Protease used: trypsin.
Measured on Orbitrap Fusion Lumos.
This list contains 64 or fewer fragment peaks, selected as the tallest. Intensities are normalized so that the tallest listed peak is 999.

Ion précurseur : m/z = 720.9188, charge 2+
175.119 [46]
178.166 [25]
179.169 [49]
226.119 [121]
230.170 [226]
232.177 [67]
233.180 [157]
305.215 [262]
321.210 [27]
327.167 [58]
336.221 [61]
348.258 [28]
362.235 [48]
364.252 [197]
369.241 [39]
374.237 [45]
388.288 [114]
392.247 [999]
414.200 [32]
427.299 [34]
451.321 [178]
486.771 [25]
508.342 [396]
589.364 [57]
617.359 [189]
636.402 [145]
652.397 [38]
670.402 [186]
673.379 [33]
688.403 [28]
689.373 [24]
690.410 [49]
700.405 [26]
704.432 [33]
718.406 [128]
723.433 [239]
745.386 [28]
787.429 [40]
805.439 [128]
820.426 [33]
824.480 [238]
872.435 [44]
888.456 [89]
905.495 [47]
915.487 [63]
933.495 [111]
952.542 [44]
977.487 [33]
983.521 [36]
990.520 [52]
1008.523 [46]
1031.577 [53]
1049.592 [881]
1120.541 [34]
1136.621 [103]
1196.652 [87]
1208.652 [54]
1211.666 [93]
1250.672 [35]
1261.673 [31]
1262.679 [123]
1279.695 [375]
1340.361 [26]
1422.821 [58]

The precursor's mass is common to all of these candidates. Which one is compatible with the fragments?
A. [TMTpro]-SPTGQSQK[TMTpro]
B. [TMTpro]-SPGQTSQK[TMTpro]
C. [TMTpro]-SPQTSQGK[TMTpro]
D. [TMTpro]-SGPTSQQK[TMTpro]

C: [TMTpro]-SPQTSQGK[TMTpro].

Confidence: high
What each peak is: y1 (451.321), y2 (508.342), y3 (636.402), y4 (723.433), y5 (824.480), y6 (952.542), y7 (1049.592), b1 (392.247), b3 (617.359), b4 (718.406), b5 (805.439), b6 (933.495), b7 (990.520), y7-H2O (1031.577), b5-H2O (787.429), b6-H2O (915.487), a1 (364.252), a3 (589.364), a4 (690.410), int PQ (226.119), int PQT (327.167), int PQTS (414.200), whole tag (305.215)